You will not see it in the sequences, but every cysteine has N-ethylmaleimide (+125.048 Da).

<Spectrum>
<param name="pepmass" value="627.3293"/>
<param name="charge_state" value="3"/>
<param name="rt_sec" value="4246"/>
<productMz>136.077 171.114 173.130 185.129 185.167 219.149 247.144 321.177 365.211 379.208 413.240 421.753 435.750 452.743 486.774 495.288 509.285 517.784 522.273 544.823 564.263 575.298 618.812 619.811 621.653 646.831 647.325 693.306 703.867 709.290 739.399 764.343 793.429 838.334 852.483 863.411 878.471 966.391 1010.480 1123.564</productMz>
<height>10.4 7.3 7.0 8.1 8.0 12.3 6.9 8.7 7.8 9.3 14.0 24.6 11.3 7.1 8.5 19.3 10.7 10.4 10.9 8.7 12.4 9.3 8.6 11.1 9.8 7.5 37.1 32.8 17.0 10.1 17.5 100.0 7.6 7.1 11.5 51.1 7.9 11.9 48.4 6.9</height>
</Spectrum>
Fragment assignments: 171.11 [b1]; 219.15 [internal FV-CO]; 247.14 [internal FV]; 321.18 [y3]; 379.21 [b6++]; 435.75 [b7++]; 509.29 [b8++]; 564.26 [y5]; 621.65 [parent-NH3+++]; 693.31 [y6]; 739.40 [b6-H2O]; 764.34 [y7]; 852.48 [b7-H2O]; 863.41 [y8]; 1010.48 [y9]; 1123.56 [y10]
Candidate: [+42.0106]-KTDKEIIFVAEQDSSK
How sure: very likely, 90%
Mods: acetylation on the N-terminus
Molecular formula: C82H134N20O30
Calculated monoisotopic mass: 1878.9575 Da
Mass error: +4.6 ppm
Explained intensity: 56%
Protein match: Dolichyl-diphosphooligosaccharide--protein glycosyltransferase subunit 2 (OstDelta, Q7K110)
Species: Drosophila melanogaster

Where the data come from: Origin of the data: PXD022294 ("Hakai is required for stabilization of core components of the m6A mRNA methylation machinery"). The sample was prepared from Drosophila melanogaster. Experimental condition: strain: S2R+; material: cells; silac mix: Hakai knockdown (heavy) vs lacZ control knockdown (light), forward. Protease: trypsin. Data were collected with HCD fragmentation on Q Exactive Plus.